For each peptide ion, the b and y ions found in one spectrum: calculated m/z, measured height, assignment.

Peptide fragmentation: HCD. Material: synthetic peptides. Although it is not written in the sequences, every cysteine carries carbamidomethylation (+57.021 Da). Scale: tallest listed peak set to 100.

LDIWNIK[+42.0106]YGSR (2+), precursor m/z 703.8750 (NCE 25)
(175.119 5) y_1
(229.118 18) b_2
(262.151 9) y_2
(319.172 32) y_3
(342.202 32) b_3
(440.238 1) y_7 2+
(482.236 49) y_4
(528.282 18) b_4
(533.277 31) y_8 2+
(589.819 34) y_9 2+
(642.325 22) b_5
(647.333 3) y_10 2+
(652.341 100) y_5
(755.409 20) b_6
(765.425 43) y_6
(879.468 96) y_7
(925.514 13) b_7
(1065.548 78) y_8
(1088.578 6) b_8
(1145.599 3) b_9
(1178.632 11) y_9
(1232.631 2) b_10
(1293.659 7) y_10

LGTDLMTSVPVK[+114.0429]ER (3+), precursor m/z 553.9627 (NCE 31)
(171.113 4) b_2
(175.119 2) y_1
(304.162 3) y_2
(371.714 53) y_5 2+
(387.187 4) b_4
(421.248 2) y_6 2+
(546.299 15) y_3
(631.312 2) b_6
(645.368 9) y_4
(742.421 100) y_5
(819.392 3) b_8
(841.489 4) y_6
(918.460 1) b_9
(928.521 5) y_7
(1029.569 5) y_8
(1160.609 2) y_9

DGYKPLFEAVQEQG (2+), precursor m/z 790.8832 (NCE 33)
(204.098 55) y_2
(333.140 14) y_3
(336.119 13) b_3
(461.199 12) y_4
(475.735 37) b_8 2+
(511.253 26) b_9 2+
(674.351 23) b_6
(821.419 25) b_7
(950.462 51) b_8
(1021.499 100) b_9
(1120.567 46) b_10
(1248.626 15) b_11
(1377.668 14) b_12

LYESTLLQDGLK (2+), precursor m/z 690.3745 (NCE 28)
(147.113 5) y_1
(260.197 1) y_2
(277.155 57) b_2
(317.218 12) y_3
(406.197 13) b_3
(432.245 12) y_4
(493.229 3) b_4
(552.301 1) y_10 2+
(560.304 23) y_5
(594.277 2) b_5
(633.832 3) y_11 2+
(673.388 44) y_6
(707.361 3) b_6
(786.472 28) y_7
(887.520 25) y_8
(974.552 70) y_9
(1103.594 100) y_10
(1266.658 14) y_11

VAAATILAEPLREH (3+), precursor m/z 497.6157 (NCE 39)
(156.077 26) y_1
(171.113 100) b_2
(242.150 27) b_3
(285.119 7) y_2
(313.187 5) b_4
(326.182 25) y_5 2+
(390.704 1) y_6 2+
(414.235 2) b_5
(426.222 2) y_7 2+
(441.220 9) y_3
(482.764 5) y_8 2+
(527.319 2) b_6
(554.305 7) y_4
(651.357 91) y_5
(668.385 2) b_13 2+
(696.386 3) y_13 2+
(780.400 24) y_6
(851.437 60) y_7
(964.521 46) y_8
(1077.605 8) y_9
(1178.653 3) y_10